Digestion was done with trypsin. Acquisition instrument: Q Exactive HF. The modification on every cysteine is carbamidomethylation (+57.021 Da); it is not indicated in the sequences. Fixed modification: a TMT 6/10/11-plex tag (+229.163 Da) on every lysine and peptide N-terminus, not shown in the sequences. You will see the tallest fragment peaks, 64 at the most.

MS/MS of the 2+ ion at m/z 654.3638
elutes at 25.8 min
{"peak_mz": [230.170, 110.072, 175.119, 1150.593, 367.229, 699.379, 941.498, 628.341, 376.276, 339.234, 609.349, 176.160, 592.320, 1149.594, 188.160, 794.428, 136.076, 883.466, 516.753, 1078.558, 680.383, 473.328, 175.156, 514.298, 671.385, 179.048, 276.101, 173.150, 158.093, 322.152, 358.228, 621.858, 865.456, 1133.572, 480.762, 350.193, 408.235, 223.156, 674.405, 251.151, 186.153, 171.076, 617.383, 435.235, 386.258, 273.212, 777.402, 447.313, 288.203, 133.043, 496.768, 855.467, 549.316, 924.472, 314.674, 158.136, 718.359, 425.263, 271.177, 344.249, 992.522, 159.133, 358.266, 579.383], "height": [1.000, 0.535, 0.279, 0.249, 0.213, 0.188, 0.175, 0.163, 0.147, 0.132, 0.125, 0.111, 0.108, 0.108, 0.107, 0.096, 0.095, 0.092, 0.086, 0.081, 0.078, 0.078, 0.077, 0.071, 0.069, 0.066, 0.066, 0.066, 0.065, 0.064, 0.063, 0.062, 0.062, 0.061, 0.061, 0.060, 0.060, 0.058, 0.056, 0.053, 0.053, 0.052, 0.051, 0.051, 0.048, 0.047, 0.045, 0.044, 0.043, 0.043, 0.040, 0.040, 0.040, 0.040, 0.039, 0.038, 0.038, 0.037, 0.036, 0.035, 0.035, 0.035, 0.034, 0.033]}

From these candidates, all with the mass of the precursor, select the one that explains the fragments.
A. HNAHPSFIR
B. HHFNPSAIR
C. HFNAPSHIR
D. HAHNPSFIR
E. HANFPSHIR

The answer is C. The b and y ions that match come to 4 for A, 4 for B, 13 for C, 4 for D and 9 for E.

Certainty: almost certain
Fragment annotation: imm(H) at 110.072, y1-NH3+ at 158.093, y1+ at 175.119, internal-HI-CO at 223.156, intact tag at 230.170, internal-HI at 251.151, y2-NH3+ at 271.177, y2+ at 288.203, internal-PSH at 322.152, a1+ at 339.234, b4++ at 350.193, b1+ at 367.229, y3-NH3+ at 408.235, y3+ at 425.263, internal-PSHI at 435.235, b2+ at 514.298, y5-NH3+ at 592.320, y5+ at 609.349, b3+ at 628.341, a4+ at 671.385, y6+ at 680.383, b4+ at 699.379, y7-NH3+ at 777.402, y7+ at 794.428, a6+ at 855.467, b6-H2O+ at 865.456, b6+ at 883.466, y8-NH3+ at 924.472, y8+ at 941.498